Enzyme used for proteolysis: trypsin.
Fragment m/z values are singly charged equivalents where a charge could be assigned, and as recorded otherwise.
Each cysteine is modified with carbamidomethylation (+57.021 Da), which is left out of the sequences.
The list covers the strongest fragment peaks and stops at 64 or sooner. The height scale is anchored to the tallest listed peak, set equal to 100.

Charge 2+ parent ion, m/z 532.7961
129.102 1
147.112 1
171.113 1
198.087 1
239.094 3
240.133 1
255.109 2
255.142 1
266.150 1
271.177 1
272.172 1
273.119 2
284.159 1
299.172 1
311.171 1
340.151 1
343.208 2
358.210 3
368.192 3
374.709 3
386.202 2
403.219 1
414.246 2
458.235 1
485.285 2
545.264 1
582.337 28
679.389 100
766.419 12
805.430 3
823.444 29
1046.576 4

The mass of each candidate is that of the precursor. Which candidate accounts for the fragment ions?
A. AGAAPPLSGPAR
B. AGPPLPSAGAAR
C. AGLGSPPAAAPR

C: AGLGSPPAAAPR. b and y ion matches: 2 for A, 0 for B and 10 for C.

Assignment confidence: 0.99
What each peak is:
int. GL 171.11
int. PAA 240.13
y2-NH3 255.14
int. PPA 266.15
a4 271.18
y2 272.17
b4 299.17
int. PAAA 311.17
y3 343.21
a5 358.21
b5-H2O 368.19
y8-H2O(2+) 374.71
b5 386.20
y9-H2O(2+) 403.22
y4 414.25
y5 485.29
y6 582.34
y7 679.39
y8 766.42
y9-H2O 805.43
y9 823.44